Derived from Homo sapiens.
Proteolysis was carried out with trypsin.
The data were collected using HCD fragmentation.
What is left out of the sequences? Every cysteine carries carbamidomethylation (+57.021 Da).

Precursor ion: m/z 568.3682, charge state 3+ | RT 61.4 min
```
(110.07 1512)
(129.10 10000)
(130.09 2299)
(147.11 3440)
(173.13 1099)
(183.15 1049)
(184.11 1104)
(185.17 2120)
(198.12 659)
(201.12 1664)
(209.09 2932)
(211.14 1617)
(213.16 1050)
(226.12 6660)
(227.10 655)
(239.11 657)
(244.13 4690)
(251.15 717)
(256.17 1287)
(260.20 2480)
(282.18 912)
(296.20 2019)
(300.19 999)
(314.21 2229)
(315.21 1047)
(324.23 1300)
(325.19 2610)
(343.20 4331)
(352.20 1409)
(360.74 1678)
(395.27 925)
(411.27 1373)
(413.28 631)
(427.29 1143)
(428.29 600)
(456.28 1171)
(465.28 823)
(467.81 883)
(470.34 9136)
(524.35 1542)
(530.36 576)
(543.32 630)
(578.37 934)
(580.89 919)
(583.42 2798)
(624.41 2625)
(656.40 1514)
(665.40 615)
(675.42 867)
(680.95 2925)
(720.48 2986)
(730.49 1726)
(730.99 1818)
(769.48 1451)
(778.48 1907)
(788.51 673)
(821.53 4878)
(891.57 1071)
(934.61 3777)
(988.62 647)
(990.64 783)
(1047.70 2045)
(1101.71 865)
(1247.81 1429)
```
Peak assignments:
| m/z | ion |
|---|---|
| 147.11 | y1 |
| 260.20 | y2 |
| 470.34 | y4 |
| 583.42 | y5 |
| 720.48 | y6 |
| 360.74 | y6++ |
| 821.53 | y7 |
| 411.27 | y7++ |
| 934.61 | y8 |
| 467.81 | y8++ |
| 1047.70 | y9 |
| 524.35 | y9++ |
| 580.89 | y10++ |
| 1247.81 | y11 |
| 624.41 | y11++ |
| 680.95 | y12++ |
| 730.49 | y13++ |
| 244.13 | b2 |
| 343.20 | b3 |
| 456.28 | b4 |
| 543.32 | b5 |
| 656.40 | b6 |
| 769.48 | b7 |
| 129.10 | y1-H2O |
| 130.09 | y1-NH3 |
| 226.12 | b2-H2O |
| 227.10 | b2-NH3 |
| 325.19 | b3-H2O |
| 315.21 | a3 |
| 428.29 | a4 |
| 173.13 | internal-IS-CO |
| 183.15 | internal-LP-CO |
| 185.17 | internal-VI-CO |
| 201.12 | internal-IS |
| 211.14 | internal-LP |
| 213.16 | internal-VI |
| 239.11 | internal-TH |
| 251.15 | internal-HL |
| 282.18 | internal-VIS-H2O |
| 296.20 | internal-ISL-H2O |
| 300.19 | internal-VIS |
| 314.21 | internal-ISL |
| 324.23 | internal-LPL |
| 352.20 | internal-LTH |
| 413.28 | internal-VISL |
| 427.29 | internal-ISLL |
| 465.28 | internal-LLTH |
| 110.07 | imm. H |
| 730.99 | y13++ iso1 |
Candidates, best first:
1. DKVISLLLTHLPLLK (99%)
PTMs: none
Monoisotopic mass: 1702.0757 Da
Mass error: +4.2 ppm
Backbone bonds with an ion: 12 of 14
From protein: Protein Smaug homolog 1 (SAMD4A, Q9UPU9)
Species: Homo sapiens
Precursor neutral mass: 1702.083 Da